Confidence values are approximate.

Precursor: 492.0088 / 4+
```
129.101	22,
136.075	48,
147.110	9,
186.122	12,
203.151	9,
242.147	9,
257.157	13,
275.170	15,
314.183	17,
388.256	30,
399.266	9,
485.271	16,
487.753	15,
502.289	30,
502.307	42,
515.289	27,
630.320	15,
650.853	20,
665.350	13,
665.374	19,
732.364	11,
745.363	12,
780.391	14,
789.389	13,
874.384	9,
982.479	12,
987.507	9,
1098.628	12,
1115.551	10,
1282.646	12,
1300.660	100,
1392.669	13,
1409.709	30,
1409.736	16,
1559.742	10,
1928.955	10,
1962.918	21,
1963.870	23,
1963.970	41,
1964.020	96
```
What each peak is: y_1 = 147.110, y_2 = 275.170, y_3 = 388.256, y_4 = 502.307, y_5 = 665.350, y_6 = 780.391, y_12 = 1409.709, b_2 = 186.122, b_3 = 314.183, b_10 = 1098.628, b_12 = 1300.660, b_12 2+ = 650.853, b_13 2+ = 732.364, b_14 2+ = 789.389, y_1-H2O = 129.101, y_2-H2O = 257.157, y_4-NH3 = 485.271, y_12-NH3 = 1392.669, b_12-H2O = 1282.646, b_14-H2O = 1559.742, parent-NH3 4+ = 487.753, internal-QL = 242.147, Y immonium = 136.075
Best candidate: GKQLEDGRTLSDYNIQK 99%
Modified residues: none | Precursor mass error: +5.0 ppm | Measured neutral mass: 1964.006 Da | Residues the ladder does not order: G1-K2, L4-E5, D6-L10

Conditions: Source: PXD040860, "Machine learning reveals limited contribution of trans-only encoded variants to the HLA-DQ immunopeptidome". Sample source (organism): Homo sapiens. Recorded for this sample: run type: fraction series; strain: IHW09075; material: HLA-homozygous B lymphoblastoid cells; medium: RPMI with 15% fetal bovine serum and sodium pyruvate; extract: HLA-DQ-bound peptides (SPVL3 antibody affinity eluate); fraction: RP-HPLC fraction 18. Which protease was used? None; the peptides were measured undigested. Spectra from TripleTOF 5600.